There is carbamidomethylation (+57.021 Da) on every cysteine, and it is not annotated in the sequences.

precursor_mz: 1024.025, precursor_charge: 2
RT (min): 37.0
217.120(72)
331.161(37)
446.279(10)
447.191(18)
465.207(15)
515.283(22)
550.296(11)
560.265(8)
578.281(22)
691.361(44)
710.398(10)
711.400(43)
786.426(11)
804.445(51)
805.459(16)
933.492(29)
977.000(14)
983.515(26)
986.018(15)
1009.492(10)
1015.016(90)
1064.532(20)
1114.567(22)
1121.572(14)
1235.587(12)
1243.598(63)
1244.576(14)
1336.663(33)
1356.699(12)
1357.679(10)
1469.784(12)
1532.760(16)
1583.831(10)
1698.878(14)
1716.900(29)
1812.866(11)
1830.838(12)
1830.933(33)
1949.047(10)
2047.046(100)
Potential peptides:
1. DYSVILIEMGNTPVALNPT (confident)
PTMs: none
Intensity explained: 85%
Cleavages seen: 12 of 18
Order not fixed by the main ion series: D1-V4, P13-V14, A15-L16, P18-T19
Fragment annotation:
m/z 217.120: y2
m/z 331.161: y3
m/z 515.283: y5
m/z 711.400: y7
m/z 983.515: y10
m/z 1114.567: y11
m/z 1243.598: y12
m/z 1356.699: y13
m/z 1469.784: y14
m/z 465.207: b4
m/z 578.281: b5
m/z 691.361: b6
m/z 804.445: b7
m/z 933.492: b8
m/z 1064.532: b9
m/z 1121.572: b10
m/z 1235.587: b11
m/z 1336.663: b12
m/z 1532.760: b14
m/z 1716.900: b16
m/z 1830.933: b17
m/z 447.191: b4-H2O
m/z 560.265: b5-H2O
m/z 786.426: b7-H2O
m/z 1698.878: b16-H2O
m/z 1015.016: p-H2O^2+
m/z 2047.046: p

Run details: The study looks for phosphoproteins that act downstream of SnRK2 protein kinases in abscisic acid (ABA) signalling in the moss Physcomitrella patens. Phosphoproteomes of a SnRK2 quadruple knockout mutant were measured by label-free LC-MS/MS, presumably alongside wild type. Sample details: organism: Physcomitrella patens. The digestion used trypsin. What were the spectra measured on? TripleTOF 5600.